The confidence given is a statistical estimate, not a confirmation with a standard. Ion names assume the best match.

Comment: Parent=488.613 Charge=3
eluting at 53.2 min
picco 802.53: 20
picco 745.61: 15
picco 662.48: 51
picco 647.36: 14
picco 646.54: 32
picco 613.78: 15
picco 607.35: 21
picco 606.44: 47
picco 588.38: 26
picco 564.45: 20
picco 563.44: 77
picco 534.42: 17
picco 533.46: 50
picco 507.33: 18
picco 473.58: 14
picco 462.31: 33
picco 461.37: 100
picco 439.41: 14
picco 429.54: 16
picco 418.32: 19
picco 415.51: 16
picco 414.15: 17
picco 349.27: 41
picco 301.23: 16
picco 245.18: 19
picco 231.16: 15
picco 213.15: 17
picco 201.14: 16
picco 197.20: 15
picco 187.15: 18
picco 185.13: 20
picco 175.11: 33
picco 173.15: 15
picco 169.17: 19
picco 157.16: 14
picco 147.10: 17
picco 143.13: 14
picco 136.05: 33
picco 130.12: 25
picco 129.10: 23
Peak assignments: 157.16 [y1-H2O+], 169.17 [a2+], 175.11 [y1+], 197.20 [b2+], 245.18 [y2-NH3+], 349.27 [y3+], 462.31 [y4+], 563.44 [y5+], 564.45 [y5+ 13C], 588.38 [b7-H2O+], 606.44 [b7+], 607.35 [b7+ 13C], 662.48 [y6+], 802.53 [b9+]
Call: VPGPPGTPVVTLSSR
Confidence: 0.99
Modified residues: none
Monoisotopic mass: 1462.8144 Da
Share of listed intensity explained: 43%
Bond coverage: 7 of 14
Protein's organism: Homo sapiens
Precursor neutral mass: 1462.817 Da
Order not shown by the fragments: V1-P2, G3-T7, P8-V9

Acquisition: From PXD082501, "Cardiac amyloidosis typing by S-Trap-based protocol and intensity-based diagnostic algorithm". The sample comes from Homo sapiens. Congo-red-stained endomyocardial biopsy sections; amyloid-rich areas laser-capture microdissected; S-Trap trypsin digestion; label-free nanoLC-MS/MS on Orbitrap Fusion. Sample details: material: endomyocardial biopsy, amyloid-rich microdissected area; clinical group: cardiac amyloidosis; extract: S-Trap tryptic digest. Digestion protease: trypsin. Fragment spectra were generated by HCD and measured on Orbitrap Fusion. The fragment scans are low resolution (about ±0.5 m/z).